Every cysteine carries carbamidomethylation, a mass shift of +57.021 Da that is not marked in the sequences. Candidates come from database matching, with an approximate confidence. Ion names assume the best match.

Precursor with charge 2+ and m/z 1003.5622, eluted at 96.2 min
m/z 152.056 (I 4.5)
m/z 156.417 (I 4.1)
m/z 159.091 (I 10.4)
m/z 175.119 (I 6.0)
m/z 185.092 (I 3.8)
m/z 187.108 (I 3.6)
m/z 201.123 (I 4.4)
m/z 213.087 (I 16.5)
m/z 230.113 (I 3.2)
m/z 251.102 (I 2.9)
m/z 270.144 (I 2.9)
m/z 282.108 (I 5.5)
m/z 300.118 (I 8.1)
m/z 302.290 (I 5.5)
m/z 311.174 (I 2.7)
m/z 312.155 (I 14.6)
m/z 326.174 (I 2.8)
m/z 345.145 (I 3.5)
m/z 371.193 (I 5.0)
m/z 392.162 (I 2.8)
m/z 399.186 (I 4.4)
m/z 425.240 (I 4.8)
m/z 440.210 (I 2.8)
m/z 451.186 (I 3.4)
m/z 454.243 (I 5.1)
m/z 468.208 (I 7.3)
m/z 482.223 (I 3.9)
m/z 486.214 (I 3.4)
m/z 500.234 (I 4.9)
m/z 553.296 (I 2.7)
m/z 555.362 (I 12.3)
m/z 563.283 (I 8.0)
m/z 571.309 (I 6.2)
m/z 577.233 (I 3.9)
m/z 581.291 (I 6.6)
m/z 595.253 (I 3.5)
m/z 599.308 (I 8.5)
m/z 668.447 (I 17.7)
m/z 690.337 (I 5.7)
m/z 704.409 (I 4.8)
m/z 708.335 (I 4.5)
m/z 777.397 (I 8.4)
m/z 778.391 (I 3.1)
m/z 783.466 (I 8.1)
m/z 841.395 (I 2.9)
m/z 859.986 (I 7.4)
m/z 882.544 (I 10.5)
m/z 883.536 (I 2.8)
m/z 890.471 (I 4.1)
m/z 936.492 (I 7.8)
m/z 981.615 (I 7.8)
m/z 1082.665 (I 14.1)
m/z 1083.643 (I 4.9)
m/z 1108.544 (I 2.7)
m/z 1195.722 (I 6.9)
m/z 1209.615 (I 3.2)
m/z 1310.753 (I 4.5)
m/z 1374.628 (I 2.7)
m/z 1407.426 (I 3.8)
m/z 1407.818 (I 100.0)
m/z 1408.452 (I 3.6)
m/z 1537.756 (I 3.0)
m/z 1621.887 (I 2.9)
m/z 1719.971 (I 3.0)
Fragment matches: 1407.82 = y13, 668.45 = y6, 213.09 = internal PD, 312.16 = internal PDV, 1082.67 = y10, 555.36 = y5, 882.54 = y8, 599.31 = b6, 300.12 = internal SPD, 783.47 = y7, 981.62 = y9, 859.99 = y16++, 1195.72 = y11, 581.29 = b6-H2O, 571.31 = a6, 175.12 = y1, 282.11 = internal SPD-H2O, 500.23 = b5, 425.24 = internal VPDL, 704.41 = y13++, 1310.75 = y12, 201.12 = b2, 399.19 = internal SPDV, 482.22 = b5-H2O, 185.09 = internal SP, 1621.89 = y15, 270.14 = b3-H2O
Best match: LSSPDVPDLTVVDLPGIIR
Match probability: 0.99
Formula: C90H152N22O29
Monoisotopic mass: 2005.1096 Da
Mass error: +0.1 ppm
Bond coverage: 14 of 18
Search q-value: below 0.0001
Source protein: Mx2, Mx-like dynamin-related GTPase (Mx2, D8LCF6)
Location: 156-174
Precursor neutral mass: 2005.110 Da
Order not fixed by the main ion series: L1-S2, P15-I18

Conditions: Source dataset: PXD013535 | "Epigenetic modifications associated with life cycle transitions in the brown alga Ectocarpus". Material from Ectocarpus siliculosus was analysed. Proteins were cut into peptides with trypsin. Fragmentation was carried out by HCD, with Q Exactive HF-X as the instrument.